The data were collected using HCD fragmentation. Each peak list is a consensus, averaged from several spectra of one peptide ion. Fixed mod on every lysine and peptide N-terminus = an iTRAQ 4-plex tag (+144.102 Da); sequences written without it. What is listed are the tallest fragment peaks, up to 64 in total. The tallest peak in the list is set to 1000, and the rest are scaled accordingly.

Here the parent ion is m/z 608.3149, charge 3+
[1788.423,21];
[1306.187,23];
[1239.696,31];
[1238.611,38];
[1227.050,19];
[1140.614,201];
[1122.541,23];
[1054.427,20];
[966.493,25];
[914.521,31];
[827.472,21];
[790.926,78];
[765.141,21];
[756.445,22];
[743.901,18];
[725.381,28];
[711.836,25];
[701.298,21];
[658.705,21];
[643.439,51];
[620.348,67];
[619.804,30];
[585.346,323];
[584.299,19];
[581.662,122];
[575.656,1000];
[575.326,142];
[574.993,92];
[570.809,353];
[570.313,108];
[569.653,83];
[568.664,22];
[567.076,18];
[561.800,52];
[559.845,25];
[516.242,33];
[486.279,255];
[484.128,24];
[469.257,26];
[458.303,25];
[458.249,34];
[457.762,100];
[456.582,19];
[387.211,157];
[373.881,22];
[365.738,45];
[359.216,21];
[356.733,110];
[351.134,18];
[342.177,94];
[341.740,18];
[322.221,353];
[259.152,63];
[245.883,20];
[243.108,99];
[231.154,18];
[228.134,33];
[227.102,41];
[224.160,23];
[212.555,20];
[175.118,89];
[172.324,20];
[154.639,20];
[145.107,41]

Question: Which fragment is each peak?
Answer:
mz,ion
145.11,whole tag
175.12,y1
224.16,y2^2
227.10,PE internal
228.13,QV internal
231.15,a1
259.15,b1
322.22,y4^2
356.73,y5-H3PO4^2
359.22,a2
387.21,b2
457.76,y7-H3PO4^2
469.26,b3-NH3
486.28,b3
570.81,y9-H3PO4^2
575.66,precursor-H3PO4^3
585.35,b4
619.80,y9^2
620.35,y10-H3PO4^2
643.44,y4
914.52,y7-H3PO4
1140.61,y9-H3PO4
1239.70,y10-H3PO4

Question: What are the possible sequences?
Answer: NQVVPESDS(ph)PVKR - 0.85; alternatively NQVVPES(ph)DSPVKR - 0.15
The site of the modification is ambiguous.

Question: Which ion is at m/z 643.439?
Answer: The peak at m/z 643.439 comes from y4, that is, the last 4 residues (PVKR), charge 1+.

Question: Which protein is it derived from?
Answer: DNA ligase 1 (Lig1, P37913), residues 43 to 55.